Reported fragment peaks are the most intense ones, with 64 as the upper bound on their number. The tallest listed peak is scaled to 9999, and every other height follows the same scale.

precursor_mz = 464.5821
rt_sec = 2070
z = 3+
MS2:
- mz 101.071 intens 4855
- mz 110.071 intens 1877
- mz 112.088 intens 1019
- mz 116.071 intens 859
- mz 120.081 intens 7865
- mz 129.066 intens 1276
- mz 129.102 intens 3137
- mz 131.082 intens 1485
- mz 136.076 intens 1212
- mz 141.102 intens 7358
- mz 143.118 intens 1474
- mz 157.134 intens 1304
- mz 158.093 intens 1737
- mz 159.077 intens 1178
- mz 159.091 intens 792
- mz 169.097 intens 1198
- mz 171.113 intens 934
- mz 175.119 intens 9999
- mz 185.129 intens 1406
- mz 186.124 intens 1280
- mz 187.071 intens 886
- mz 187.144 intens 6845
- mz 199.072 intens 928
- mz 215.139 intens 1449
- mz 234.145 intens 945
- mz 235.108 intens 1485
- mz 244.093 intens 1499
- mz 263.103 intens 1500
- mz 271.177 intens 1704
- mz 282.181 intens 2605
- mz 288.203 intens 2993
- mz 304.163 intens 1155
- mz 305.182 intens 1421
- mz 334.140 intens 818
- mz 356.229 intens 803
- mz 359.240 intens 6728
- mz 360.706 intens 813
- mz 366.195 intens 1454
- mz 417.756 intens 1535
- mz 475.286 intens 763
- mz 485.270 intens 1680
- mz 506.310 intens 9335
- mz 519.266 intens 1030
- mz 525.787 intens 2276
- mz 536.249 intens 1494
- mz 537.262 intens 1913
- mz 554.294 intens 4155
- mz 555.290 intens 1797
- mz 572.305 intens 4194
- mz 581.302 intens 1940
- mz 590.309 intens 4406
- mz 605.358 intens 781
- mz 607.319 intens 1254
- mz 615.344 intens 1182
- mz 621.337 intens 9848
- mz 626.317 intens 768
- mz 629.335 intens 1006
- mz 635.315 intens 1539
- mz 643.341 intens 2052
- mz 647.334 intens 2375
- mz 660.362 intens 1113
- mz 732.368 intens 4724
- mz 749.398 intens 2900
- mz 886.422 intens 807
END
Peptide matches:
* (cam)-KLGESAQDFALR - 75%
* (cam)-KIGESAQDFALR - 10%
Leucine and isoleucine cannot be told apart here.
Explained peaks for the first candidate: y1 (175.119) | y2 (288.203) | y3 (359.240) | y4 (506.310) | y5 (621.337) | y6 (749.398) | b1 (186.124) | b3 (356.229) | b4 (485.270) | b5 (572.305) | b6 (643.341) | b8 (886.422) | y1-NH3 (158.093) | y2-NH3 (271.177) | y6-NH3 (732.368) | y6-H2O²⁺ (366.195) | b2-NH3 (282.181) | b2-H2O²⁺ (141.102) | b5-H2O (554.294) | b6-NH3 (626.317) | a6 (615.344) | int(SA-CO) (131.082) | int(LG-CO) (143.118) | int(AL-CO) (157.134) | int(SA) (159.077) | int(LG) (171.113) | int(AL) (185.129) | int(GE) (187.071) | int(DF-CO) (235.108) | int(QD) (244.093) | int(DF) (263.103) | int(DFA) (334.140) | immonium Q (101.071) | immonium R-NH3 (112.088) | immonium F (120.081)

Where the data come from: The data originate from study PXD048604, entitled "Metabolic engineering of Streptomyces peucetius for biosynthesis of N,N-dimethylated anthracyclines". Material from Streptomyces peucetius subsp. caesius was analysed. The proteins underwent trypsin digestion. The measurements used Q Exactive HF as the mass spectrometer and HCD for fragmentation.